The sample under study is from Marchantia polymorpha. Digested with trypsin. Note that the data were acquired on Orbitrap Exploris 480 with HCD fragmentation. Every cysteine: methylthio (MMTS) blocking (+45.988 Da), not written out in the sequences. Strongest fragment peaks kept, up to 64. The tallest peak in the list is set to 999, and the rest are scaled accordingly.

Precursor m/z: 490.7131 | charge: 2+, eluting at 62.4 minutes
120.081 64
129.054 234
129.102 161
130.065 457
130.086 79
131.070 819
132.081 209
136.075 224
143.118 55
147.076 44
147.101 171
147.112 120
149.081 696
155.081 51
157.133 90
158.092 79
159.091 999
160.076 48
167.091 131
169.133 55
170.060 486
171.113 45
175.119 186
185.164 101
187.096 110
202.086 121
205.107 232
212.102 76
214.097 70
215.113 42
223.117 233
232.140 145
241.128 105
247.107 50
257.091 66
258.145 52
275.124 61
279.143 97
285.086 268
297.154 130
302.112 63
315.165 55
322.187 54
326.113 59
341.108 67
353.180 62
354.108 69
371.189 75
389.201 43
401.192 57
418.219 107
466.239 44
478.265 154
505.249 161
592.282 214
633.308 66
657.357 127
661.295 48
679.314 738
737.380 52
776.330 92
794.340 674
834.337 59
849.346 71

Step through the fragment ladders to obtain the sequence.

The precursor appears at m/z 490.7131 with charge 2+; its neutral mass is 979.412 Da.

y-ion ladder, read starting at the C-terminus, from H2O plus a proton (19.018):
y1 175.119: +156.101 = R
y2 232.140: +57.021 = G
y3 418.219: +186.079 = W
y4 505.249: +87.030 = S
y5 592.282: +87.033 = S
y6 679.314: +87.032 = S
y7 794.340: +115.026 = D
From the last y ion up to MH+: 186.08 = W

Record: peptide WDSSSWGR, matched; mass 979.415 Da, calculated.

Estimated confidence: high, 99%
Assignments:
* 158.092 = y1-NH3
* 159.091 = W immonium
* 175.119 = y1
* 215.113 = y2-NH3
* 232.140 = y2
* 302.112 = b2
* 401.192 = y3-NH3
* 418.219 = y3
* 505.249 = y4
* 592.282 = y5
* 679.314 = y6
* 776.330 = y7-H2O
* 794.340 = y7